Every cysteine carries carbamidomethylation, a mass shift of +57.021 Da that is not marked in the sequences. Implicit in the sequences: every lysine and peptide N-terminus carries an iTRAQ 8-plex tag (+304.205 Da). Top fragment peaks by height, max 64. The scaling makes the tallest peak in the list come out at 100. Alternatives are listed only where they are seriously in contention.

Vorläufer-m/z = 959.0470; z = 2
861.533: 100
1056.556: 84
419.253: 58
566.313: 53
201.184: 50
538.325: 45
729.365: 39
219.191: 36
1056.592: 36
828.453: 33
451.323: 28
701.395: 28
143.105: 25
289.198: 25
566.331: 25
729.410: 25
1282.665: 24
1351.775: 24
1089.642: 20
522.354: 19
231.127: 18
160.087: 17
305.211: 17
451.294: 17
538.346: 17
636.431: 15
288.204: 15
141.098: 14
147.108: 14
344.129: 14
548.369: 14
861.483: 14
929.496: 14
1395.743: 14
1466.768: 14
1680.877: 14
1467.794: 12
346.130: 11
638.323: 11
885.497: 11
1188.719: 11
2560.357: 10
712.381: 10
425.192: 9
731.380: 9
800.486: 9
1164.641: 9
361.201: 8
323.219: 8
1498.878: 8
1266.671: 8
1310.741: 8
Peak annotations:
  451.323 y(1)
  522.354 y(2)
  861.533 y(5)
  1089.642 y(7)
  1188.719 y(8)
  1351.775 y(9)
  419.253 b(1)
  566.331 b(2)
  828.453 b(4)
  1056.556 b(6)
  1282.665 b(8)
  1395.743 b(9)
  1466.768 b(10)
  538.325 a(2)
  701.395 a(3)
  305.211 cleaved tag
Possible peptides:
1. NFYVEVPELAK: firm, 99%
Formula: C76[13C]14H141N19[15N]2O24; Theoretical neutral mass: 1916.0869 Da; Precursor mass error: -3.9 ppm; Explained intensity: 46%; Bond coverage: 8 of 10; Species: Mus musculus

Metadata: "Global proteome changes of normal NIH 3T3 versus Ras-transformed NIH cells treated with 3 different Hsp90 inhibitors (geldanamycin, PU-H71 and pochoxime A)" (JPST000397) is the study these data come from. The biological material was derived from Mus musculus. An isogenic pair of normal and Ras-transformed NIH-3T3 mouse fibroblasts was used to test how three chemically different Hsp90 inhibitors (geldanamycin, PU-H71, pochoxime A) change the proteome, and whether transformed cells are more sensitive. Cells were treated at IC25 doses or with DMSO for 24 h, and the eight conditions were multiplexed with iTRAQ 8-plex in three biological experiments, each fractionated before LC-MS/MS. The sample: material: cultured fibroblast cells; time: 24 h treatment; medium: DMEM with 10% fetal bovine serum; mixed in run: normal NIH-3T3 and Ras-transformed NIH-3T3 cells treated with vehicle (DMSO), geldanamycin, PU-H71 or pochoxime A. The enzyme used for digestion was trypsin. MS instrument: TripleTOF 5600.